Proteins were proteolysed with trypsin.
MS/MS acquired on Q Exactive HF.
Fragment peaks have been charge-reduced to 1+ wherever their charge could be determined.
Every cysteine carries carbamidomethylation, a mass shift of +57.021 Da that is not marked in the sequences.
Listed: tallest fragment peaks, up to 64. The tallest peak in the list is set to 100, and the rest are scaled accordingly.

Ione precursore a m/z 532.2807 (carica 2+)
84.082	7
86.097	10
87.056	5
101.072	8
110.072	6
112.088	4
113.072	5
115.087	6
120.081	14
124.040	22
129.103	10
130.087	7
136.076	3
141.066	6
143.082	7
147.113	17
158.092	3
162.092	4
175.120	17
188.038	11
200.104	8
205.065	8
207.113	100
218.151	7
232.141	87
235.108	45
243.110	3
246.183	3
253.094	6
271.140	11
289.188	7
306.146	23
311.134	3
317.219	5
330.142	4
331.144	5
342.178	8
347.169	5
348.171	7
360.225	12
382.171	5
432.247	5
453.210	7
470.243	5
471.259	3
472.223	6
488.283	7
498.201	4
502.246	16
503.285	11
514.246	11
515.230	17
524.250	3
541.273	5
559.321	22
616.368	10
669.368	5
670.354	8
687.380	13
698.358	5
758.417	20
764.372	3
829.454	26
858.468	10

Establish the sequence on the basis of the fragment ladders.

The uncharged mass of the precursor at m/z 532.2807 (2+) is 1062.547 Da.

Series: y; read from: C-terminus; start: water plus a proton (19.018):
y1 147.113: +128.095 = K
y2 218.151: +71.038 = A
y3 289.188: +71.037 = A
y4 360.225: +71.037 = A
y5 488.283: +128.058 = Q
y6 559.321: +71.038 = A
y7 687.380: +128.059 = Q
y8 758.417: +71.037 = A
y9 829.454: +71.037 = A
Last y ion to MH+: 234.10 = a gap, perhaps A + Y, or F + S, or H + P

b ladder from the N-terminus, baseline proton = 1.007:
b2 235.108: +234.101 = a gap, perhaps A + Y, or F + S, or H + P
b3 306.146: +71.038 = A

Partial sequence: <234.101>AAQAQAAAK.

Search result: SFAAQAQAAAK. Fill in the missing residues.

SF weighs 234.100, for the gap of 234.101.
Whole peptide: calculated 1062.546 Da, measured 1062.547.

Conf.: 99%
Ion assignments:
84.082: immonium K-NH3
101.072: immonium Q
115.087: int AA-CO
120.081: immonium F
129.103: y1-H2O
130.087: y1-NH3
143.082: int AA
147.113: y1
200.104: int AQ
207.113: a2
218.151: y2
235.108: b2
271.140: int AAQ
289.188: y3
306.146: b3
342.178: int AAQA
360.225: y4
471.259: y5-NH3
488.283: y5
559.321: y6
670.354: y7-NH3
687.380: y7
758.417: y8
829.454: y9